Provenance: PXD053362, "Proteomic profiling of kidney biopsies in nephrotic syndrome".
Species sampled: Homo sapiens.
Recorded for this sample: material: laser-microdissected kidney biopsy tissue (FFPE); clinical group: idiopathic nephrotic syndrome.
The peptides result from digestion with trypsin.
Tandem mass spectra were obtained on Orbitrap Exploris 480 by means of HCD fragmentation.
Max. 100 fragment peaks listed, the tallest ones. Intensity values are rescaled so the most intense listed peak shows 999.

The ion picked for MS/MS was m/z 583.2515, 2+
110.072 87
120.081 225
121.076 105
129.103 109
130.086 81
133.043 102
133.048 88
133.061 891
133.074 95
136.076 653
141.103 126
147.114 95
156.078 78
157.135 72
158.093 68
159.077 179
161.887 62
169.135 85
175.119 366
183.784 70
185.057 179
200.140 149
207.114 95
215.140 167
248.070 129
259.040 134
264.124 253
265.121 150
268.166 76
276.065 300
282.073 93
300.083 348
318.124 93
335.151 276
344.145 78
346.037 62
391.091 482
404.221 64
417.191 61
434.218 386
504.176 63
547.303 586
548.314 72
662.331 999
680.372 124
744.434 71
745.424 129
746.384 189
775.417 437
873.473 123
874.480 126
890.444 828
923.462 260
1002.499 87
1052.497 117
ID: DC(cam)DLDIVC(cam)R (confidence 99%)
Monoisotopic mass: 1164.4903 Da
Share of listed intensity explained: 46%
Bond coverage: 7 of 8
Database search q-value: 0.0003
Protein: Aldehyde dehydrogenase family 3 member A2 (ALDH3A2, P51648)
Location: 219-227
Organism: Homo sapiens
Residues the ladder does not order: D1-C2
Peak assignments:
ion	m/z
y_1	175.119
y_2	335.151
y_3	434.218
y_4	547.303
y_5	662.331
y_6	775.417
y_7	890.444
b_2	276.065
b_3	391.091
b_4	504.176
y_1-NH3	158.093
y_2-NH3	318.124
y_3-NH3	417.191
a_2	248.070
internal-DLD	344.145
imm C(cam)	133.043